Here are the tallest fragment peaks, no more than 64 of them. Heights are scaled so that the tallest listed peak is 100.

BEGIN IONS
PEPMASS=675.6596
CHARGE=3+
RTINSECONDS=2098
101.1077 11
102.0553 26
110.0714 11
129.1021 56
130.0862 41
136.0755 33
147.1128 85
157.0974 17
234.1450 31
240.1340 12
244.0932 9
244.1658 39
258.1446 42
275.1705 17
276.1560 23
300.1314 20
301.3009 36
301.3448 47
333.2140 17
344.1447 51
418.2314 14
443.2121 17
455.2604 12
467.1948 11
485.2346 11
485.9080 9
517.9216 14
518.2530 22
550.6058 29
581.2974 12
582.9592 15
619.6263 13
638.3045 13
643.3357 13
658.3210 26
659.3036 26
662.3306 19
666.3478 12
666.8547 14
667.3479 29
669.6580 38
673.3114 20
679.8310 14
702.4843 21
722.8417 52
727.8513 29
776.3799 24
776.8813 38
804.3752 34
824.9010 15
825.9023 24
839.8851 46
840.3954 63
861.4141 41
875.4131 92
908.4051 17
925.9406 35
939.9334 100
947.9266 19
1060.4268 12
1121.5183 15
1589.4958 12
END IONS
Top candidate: IGGSERCPRCSQAVYAAEK
Estimated probability: 90%
Modified residues: none
Chemical formula: C83H137N27O28S2
Calculated monoisotopic mass: 2023.9568 Da
Error: +0.1 ppm
From protein: Cysteine and glycine-rich protein 1 (Csrp1, P97315)
Position in protein: 113-131
Peaks accounted for: 939.93 b18++, 875.41 b17++, 147.11 y1, 129.10 y1-H2O, 722.84 b14++, 839.89 b16++, 258.14 y2-H2O, 130.09 y1-NH3, 669.66 p-H2O+++, 804.38 b15++, 136.08 imm Y, 102.06 imm E, 276.16 y2, 673.31 b13++, 947.93 y18-NH3++, 418.23 y4, 581.30 y5, 101.11 imm K

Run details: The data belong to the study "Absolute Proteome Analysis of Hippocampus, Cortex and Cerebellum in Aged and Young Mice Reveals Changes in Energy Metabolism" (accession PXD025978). Sample organism: Mus musculus. Brain regions lysed in SDS; MED FASP digestion with LysC then trypsin without cysteine alkylation; LC-MS/MS on Q Exactive HF; MaxQuant analysis with total protein approach quantification. Sample conditions: strain: C57BL/10J; extract: SDS lysate, MED FASP LysC and trypsin digest. The protease used was trypsin. Recorded with HCD fragmentation (instrument: Q Exactive HF).